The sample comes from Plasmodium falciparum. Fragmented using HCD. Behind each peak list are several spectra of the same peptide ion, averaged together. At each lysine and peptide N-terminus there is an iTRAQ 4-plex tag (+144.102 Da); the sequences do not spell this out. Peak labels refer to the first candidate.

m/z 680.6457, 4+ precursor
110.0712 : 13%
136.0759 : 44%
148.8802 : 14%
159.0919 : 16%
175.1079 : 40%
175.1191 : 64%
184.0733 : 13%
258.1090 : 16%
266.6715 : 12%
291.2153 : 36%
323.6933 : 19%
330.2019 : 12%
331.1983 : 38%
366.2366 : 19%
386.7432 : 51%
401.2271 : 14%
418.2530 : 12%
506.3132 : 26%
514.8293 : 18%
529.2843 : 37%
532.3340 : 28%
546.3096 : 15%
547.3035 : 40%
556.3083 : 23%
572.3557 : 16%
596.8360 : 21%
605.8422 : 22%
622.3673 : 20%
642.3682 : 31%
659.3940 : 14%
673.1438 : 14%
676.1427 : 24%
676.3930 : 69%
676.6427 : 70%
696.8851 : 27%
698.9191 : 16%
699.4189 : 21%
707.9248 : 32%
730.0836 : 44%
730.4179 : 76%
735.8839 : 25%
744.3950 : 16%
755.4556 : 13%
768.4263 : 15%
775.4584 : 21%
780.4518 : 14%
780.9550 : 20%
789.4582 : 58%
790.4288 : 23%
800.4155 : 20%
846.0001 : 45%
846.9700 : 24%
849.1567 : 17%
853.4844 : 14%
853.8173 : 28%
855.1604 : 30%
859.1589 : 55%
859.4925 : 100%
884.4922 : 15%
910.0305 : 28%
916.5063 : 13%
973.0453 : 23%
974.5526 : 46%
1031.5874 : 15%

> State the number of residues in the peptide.
19 amino acid residues.

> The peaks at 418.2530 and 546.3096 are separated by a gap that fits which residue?
Delta = 128.0566; match: glutamine (Q) (residue mass 128.0586).

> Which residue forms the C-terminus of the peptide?
R (arginine).

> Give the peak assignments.
175.1191 = y1 | 418.2530 = y3 | 546.3096 = y4 | 659.3940 = y5 | 330.2019 = y5²⁺ | 386.7432 = y6²⁺ | 696.8851 = y11²⁺ | 730.0836 = y17³⁺ | 768.4263 = y18³⁺ | 532.3340 = b2 | 266.6715 = b2²⁺ | 323.6933 = b3²⁺ | 514.8293 = b6²⁺ | 707.9248 = b9²⁺ | 789.4582 = b10²⁺ | 846.0001 = b11²⁺ | 910.0305 = b12²⁺ | 974.5526 = b13²⁺ | 849.1567 = b18³⁺ | 401.2271 = y3-NH3 | 529.2843 = y4-NH3 | 642.3682 = y5-NH3 | 755.4556 = y6-NH3 | 884.4922 = y7-NH3 | 506.3132 = b6-NH3²⁺ | 698.9191 = b9-H2O²⁺ | 699.4189 = b9-NH3²⁺ | 780.4518 = b10-H2O²⁺ | 676.1427 = prec-H2O⁴⁺ | 676.3930 = prec-NH3⁴⁺ | 258.1090 = int. QE | 136.0759 = imm Y | 159.0919 = imm W | 676.6427 = prec-NH3⁴⁺ isotope | 730.4179 = y17³⁺ isotope | 780.9550 = b10-H2O²⁺ isotope

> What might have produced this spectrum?
- KDNILRLWSYLQELLQSRR - confident

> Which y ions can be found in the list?
y1, y3, y4, y5, y6, y11, y17 and y18.